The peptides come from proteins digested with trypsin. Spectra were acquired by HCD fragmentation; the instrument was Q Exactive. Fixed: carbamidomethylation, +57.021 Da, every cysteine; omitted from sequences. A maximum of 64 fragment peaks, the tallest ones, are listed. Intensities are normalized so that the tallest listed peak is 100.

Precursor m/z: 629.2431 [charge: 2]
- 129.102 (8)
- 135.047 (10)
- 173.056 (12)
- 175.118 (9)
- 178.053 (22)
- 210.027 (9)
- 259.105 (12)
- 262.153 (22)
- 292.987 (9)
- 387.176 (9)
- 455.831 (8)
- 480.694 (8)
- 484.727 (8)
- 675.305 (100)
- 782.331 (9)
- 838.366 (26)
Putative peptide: GDSCYPSNDSR
Reliability: 99%
Could also be: none
Calculated mass: 1256.4728 Da
Source protein: Protein-arginine deiminase type-4 (PADI4, Q9UM07)
Location: 431-441
Organism: Homo sapiens
Observed mass: 1256.472 Da
Assignments: 675.305 = y6 | 838.366 = y7 | 262.153 = y2 | 173.056 = b2 | 175.118 = y1